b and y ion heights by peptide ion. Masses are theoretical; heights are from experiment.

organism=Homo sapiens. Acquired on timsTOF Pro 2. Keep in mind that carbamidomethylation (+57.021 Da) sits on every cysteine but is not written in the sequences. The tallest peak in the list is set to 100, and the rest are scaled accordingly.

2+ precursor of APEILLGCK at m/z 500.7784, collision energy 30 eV
298.1397,52 [b3]
307.1435,61 [y2]
364.1649,49 [y3]
477.2490,74 [y4]
590.3331,16 [y5]
637.3920,55 [b6]
703.4171,100 [y6]
832.4597,72 [y7]
854.4440,49 [b8]
929.5125,58 [y8]

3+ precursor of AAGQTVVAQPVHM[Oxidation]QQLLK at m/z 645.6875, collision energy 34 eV
260.1969,83 [y2]
315.2027,56 [y5++]
328.1616,63 [b4]
501.3395,46 [y4]
555.3104,100 [y9++]
619.3397,82 [y10++]
654.8583,77 [y11++]
698.3832,43 [b8]
704.3925,85 [y12++]
753.9267,74 [y13++]
776.4335,53 [y6]
804.4505,85 [y14++]
826.4418,77 [b9]
896.9905,11 [y16++]
913.4924,50 [y7]
1012.5608,24 [y8]
1109.6135,50 [y9]

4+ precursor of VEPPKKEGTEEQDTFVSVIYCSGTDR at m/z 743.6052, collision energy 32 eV
429.6742,50 [y7++]
448.2150,48 [y4]
486.2162,69 [y8++]
535.2471,66 [y5]
695.2777,100 [y6]
784.8755,61 [b14++]
858.3411,42 [y7]
858.4098,42 [b15++]
907.9440,44 [b16++]
951.4600,41 [b17++]
971.4251,37 [y8]
1000.9942,31 [b18++]
1057.5363,55 [b19++]
1070.4935,41 [y9]
1139.0679,47 [b20++]
1157.5255,27 [y10]

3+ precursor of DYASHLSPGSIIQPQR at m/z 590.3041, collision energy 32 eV
279.0975,41 [b2]
321.1901,47 [y5++]
400.2303,100 [y3]
498.2853,29 [y9++]
508.2276,67 [b10++]
528.2889,44 [y4]
541.8013,42 [y10++]
574.2256,46 [b5]
641.3729,80 [y5]
685.3409,12 [b13++]
687.3097,54 [b6]
710.3888,55 [y13++]
754.4570,41 [y6]
774.3417,46 [b7]
841.4890,24 [y7]
898.5105,7 [y8]
928.4159,22 [b9]
995.5632,29 [y9]
1015.4479,25 [b10]
1082.5953,16 [y10]
1128.5320,23 [b11]
1195.6793,12 [y11]

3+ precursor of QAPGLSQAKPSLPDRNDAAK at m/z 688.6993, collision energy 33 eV
554.2933,44 [b6]
592.3069,84 [y11++]
682.3519,42 [b7]
755.9023,51 [y14++]
799.4183,71 [y15++]
855.9603,67 [y16++]
884.4710,62 [y17++]
886.4377,100 [y8]
932.9974,74 [y18++]
968.5160,43 [y19++]
1183.6066,38 [y11]
1311.7015,17 [y12]

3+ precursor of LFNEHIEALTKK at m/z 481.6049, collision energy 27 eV
275.2078,34 [y2]
376.2554,29 [y3]
470.2847,23 [y8++]
489.3395,21 [y4]
534.8060,21 [y9++]
560.3766,36 [y5]
591.8275,81 [y10++]
641.3042,20 [b5]
665.3617,100 [y11++]
689.4192,19 [y6]
802.5033,18 [y7]
883.4308,20 [b7]
939.5622,15 [y8]
954.4680,39 [b8]

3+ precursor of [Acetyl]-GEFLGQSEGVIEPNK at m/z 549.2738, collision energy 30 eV
635.8355,77 [y12++]
674.3144,73 [b6]
709.3698,83 [y13++]
756.4250,54 [y7]
761.3464,100 [b7]
773.8910,73 [y14++]

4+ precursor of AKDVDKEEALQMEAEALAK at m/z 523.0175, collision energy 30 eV
531.3137,94 [y5]
602.3508,67 [y6]
679.8347,94 [b12++]
731.3934,100 [y7]
862.4339,99 [y8]
915.4418,62 [b8]
986.4789,76 [b9]
1099.5630,55 [b10]

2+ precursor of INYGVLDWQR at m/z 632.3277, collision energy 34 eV
228.1343,79 [b2]
448.2191,64 [b4]
489.2568,84 [y3]
547.2875,36 [b5]
604.2838,62 [y4]
717.3679,99 [y5]
816.4363,64 [y6]
873.4577,100 [y7]
961.4778,56 [b8]
1036.5211,40 [y8]
1150.5640,18 [y9]